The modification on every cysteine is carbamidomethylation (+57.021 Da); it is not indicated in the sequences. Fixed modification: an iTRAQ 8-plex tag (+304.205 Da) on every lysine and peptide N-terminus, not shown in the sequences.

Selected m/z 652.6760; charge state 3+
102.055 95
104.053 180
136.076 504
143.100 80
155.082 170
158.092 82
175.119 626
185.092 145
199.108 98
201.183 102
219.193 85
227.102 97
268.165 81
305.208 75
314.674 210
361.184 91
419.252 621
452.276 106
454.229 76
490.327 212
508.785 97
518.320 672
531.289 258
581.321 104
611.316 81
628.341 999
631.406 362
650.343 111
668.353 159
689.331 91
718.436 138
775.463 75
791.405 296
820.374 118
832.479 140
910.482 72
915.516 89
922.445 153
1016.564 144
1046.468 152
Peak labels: 628.341 -> y(6) | 518.320 -> b(2) | 175.119 -> y(1) | 419.252 -> b(1) | 136.076 -> Imm-Y | 631.406 -> b(3) | 791.405 -> y(7) | 531.289 -> y(5) | 490.327 -> a(2) | 314.674 -> y(6)(2+) | 104.053 -> Imm-M | 155.082 -> internal-PG | 922.445 -> y(8) | 1016.564 -> b(8)-H2O | 832.479 -> b(6) | 718.436 -> b(4) | 361.184 -> y(3) | 915.516 -> b(7)-H2O | 158.092 -> y(1)-NH3 | 268.165 -> internal-PGI | 611.316 -> y(6)-NH3 | 454.229 -> internal-PGIAD | 775.463 -> b(5)
Possible peptides:
1) NVLSGGTTMYPGIADR (99%)
Mods: only the fixed ones | Molecular formula: C77[13C]7H138N23[15N]O27S | Mass error: -1.4 ppm | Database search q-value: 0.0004 | Measured neutral mass: 1955.006 Da | Termini: one end was not made by the enzyme | Stretches of unproven order: G12-I13, A14-D15

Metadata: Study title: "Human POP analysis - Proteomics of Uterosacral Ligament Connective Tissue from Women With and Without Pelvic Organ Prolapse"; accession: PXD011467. The sample derives from Homo sapiens. Experimental condition: material: uterosacral ligament connective tissue. Cleaved with trypsin. Spectra from Q Exactive.